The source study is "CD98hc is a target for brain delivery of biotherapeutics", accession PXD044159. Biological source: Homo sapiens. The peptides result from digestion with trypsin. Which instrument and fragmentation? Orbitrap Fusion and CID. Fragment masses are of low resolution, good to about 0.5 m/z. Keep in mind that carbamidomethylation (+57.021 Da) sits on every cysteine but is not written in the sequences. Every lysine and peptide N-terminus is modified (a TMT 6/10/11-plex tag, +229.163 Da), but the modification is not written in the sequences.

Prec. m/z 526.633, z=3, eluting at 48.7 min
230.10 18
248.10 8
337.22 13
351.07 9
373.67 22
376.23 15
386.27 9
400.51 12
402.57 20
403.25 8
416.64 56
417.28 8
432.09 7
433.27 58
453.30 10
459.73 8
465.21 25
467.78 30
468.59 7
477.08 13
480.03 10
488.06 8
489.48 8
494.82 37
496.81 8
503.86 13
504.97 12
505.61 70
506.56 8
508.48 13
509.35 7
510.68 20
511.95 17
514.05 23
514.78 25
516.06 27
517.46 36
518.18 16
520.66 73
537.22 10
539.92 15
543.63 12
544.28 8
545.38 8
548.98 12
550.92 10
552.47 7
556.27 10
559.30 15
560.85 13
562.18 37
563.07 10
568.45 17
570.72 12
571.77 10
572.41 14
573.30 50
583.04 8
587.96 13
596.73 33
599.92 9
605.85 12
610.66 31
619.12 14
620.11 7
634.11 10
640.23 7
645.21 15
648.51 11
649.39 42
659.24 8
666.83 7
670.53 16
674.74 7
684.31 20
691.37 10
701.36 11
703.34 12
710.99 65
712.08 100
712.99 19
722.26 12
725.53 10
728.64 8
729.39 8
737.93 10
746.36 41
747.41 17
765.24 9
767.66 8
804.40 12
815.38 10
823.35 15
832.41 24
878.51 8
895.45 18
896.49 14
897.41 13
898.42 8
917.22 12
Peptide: RPAFMPSEGK, 0.99
PTMs: only the fixed ones
Elemental formula: C65[13C]8H118N16[15N]2O18S
Intensity explained: 31%
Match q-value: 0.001
Termini: one end was not made by the enzyme
Explained peaks:
373.67  y5^2
376.23  y1
386.27  b1
416.64  b5^2
433.27  y2
465.21  b6^2 or b2-H2O
520.66  precursor-H2O^3
544.28  y3-H2O
562.18  y3
563.07  y3+i
573.30  b8^2
596.73  y9^2
649.39  y4
684.31  b4-NH3
701.36  b4
729.39  y5-NH3
746.36  y5
747.41  y5+i
832.41  b5